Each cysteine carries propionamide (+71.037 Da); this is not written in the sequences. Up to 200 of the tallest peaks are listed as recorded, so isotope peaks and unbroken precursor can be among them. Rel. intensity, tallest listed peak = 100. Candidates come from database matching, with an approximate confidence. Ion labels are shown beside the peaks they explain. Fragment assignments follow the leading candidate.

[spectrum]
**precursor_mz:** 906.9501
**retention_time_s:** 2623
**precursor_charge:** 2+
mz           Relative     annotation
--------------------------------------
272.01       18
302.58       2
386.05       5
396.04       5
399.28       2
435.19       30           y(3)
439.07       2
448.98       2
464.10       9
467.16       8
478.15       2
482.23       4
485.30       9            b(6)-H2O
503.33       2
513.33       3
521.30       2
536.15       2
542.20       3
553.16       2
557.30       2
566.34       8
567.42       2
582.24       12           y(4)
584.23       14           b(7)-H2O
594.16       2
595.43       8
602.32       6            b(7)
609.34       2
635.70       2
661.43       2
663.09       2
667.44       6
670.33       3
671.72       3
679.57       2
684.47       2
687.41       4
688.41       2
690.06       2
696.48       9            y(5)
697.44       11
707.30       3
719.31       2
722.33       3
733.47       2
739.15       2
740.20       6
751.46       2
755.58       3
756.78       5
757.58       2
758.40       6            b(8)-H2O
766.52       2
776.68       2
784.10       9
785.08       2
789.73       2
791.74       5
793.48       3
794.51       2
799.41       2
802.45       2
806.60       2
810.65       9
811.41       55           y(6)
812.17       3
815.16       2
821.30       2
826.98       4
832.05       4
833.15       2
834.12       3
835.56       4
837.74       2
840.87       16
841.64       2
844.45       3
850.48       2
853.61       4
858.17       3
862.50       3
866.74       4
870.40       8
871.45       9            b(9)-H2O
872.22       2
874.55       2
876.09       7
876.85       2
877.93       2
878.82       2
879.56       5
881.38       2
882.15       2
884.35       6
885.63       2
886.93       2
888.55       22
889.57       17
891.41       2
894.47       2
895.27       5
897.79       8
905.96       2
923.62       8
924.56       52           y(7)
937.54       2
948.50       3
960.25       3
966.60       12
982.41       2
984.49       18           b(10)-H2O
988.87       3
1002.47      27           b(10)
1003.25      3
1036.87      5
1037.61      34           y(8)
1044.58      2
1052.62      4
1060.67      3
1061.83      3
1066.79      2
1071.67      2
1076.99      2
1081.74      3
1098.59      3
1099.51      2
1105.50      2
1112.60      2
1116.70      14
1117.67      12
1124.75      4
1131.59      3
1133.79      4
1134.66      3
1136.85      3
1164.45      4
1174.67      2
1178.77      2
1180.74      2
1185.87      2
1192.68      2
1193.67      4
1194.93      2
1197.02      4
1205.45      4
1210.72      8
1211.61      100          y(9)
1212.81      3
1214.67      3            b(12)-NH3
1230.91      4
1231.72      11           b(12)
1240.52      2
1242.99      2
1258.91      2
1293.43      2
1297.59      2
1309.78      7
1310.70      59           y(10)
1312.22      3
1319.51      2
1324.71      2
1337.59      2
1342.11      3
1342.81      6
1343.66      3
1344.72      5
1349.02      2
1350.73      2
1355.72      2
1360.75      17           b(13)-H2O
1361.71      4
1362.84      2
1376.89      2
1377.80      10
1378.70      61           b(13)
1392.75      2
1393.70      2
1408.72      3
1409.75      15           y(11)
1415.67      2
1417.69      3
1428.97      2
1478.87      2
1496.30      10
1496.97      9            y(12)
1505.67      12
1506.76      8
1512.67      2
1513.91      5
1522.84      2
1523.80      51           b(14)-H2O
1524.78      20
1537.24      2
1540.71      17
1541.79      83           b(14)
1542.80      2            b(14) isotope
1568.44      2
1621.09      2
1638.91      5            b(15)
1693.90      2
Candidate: SGTASVVCLLN[+0.9840]NFYPR - 0.55 or SGTASVVCLLNN[+0.9840]FYPR - 0.40
The fragments leave the site open.

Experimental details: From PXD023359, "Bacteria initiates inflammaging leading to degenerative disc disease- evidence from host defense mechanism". The sample analysed here came from Homo sapiens. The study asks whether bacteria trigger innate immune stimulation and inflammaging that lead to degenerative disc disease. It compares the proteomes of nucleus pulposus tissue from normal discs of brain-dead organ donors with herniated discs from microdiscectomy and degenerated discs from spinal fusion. Experimental condition: clinical group: normal disc. Digestion: trypsin. Spectra from LTQ Orbitrap Velos, fragmentation method CID. Fragment masses are of low resolution, good to about 0.5 m/z.